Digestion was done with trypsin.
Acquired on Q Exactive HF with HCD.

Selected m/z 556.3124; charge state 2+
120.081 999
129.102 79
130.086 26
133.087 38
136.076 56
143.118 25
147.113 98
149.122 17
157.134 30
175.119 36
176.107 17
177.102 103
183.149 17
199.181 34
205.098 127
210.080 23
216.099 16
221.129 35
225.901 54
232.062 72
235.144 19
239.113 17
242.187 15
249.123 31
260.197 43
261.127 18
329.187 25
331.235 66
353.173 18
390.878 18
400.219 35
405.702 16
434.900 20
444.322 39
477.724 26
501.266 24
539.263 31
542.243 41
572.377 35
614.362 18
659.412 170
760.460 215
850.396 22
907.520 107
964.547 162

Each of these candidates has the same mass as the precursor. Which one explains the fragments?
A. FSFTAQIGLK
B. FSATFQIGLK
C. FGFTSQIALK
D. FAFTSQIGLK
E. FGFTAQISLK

Choice C (FGFTSQIALK). Matches (b and y ions) = 3 for A, 3 for B, 10 for C, 3 for D and 7 for E.

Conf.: 99%
Interpreted peaks:
  147.113 y1
  260.197 y2
  331.235 y3
  444.322 y4
  572.377 y5
  659.412 y6
  760.460 y7
  907.520 y8
  964.547 y9
  205.098 b2
  129.102 y1-H2O
  130.086 y1-NH3
  242.187 y2-H2O
  177.102 a2
  216.099 int SQ
  221.129 int FT-CO
  249.123 int FT
  400.219 int SQIA
  120.081 immonium F